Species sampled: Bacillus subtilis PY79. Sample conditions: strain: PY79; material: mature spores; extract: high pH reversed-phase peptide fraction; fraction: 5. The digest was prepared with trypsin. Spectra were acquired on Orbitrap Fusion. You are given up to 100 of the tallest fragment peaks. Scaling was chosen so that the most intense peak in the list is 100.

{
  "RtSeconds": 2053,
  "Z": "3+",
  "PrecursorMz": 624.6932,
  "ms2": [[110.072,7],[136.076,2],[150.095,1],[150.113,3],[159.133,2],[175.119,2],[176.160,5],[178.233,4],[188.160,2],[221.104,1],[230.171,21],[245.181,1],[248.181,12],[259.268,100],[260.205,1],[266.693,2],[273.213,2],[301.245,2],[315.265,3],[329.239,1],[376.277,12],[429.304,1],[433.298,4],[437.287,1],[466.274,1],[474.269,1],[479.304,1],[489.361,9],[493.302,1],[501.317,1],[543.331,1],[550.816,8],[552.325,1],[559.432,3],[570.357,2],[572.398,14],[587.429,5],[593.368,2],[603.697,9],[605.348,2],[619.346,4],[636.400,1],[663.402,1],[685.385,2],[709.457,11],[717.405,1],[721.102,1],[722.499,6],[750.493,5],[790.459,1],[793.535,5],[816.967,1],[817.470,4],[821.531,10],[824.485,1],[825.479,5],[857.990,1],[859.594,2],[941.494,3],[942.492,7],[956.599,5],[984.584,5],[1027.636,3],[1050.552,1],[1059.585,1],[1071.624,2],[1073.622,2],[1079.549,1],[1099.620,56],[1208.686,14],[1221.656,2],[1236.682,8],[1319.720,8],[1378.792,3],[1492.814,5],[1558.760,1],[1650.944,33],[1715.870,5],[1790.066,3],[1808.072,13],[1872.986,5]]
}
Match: (tmt)-K(tmt)YAYDHM(ox)IK(tmt) (0.99)
Modifications: a TMT 6/10/11-plex tag on the N-terminus, a TMT 6/10/11-plex tag on K1, oxidation on M7 and a TMT 6/10/11-plex tag on K9
Intensity explained: 40%
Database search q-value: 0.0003
Identified fragments:
mz,ion
376.28,y1
489.36,y2
245.18,y2^2
636.40,y3
587.43,b1
750.49,b2
821.53,b3
1099.62,b5
1236.68,b6
572.40,y3-CH4SO
709.46,y4-CH4SO
824.49,y5-CH4SO
1221.66,y8-CH4SO
1319.72,b7-CH4SO
559.43,a1
722.50,a2
793.54,a3
1071.62,a5
1208.69,a6
110.07,H immonium
136.08,Y immonium
230.17,whole tag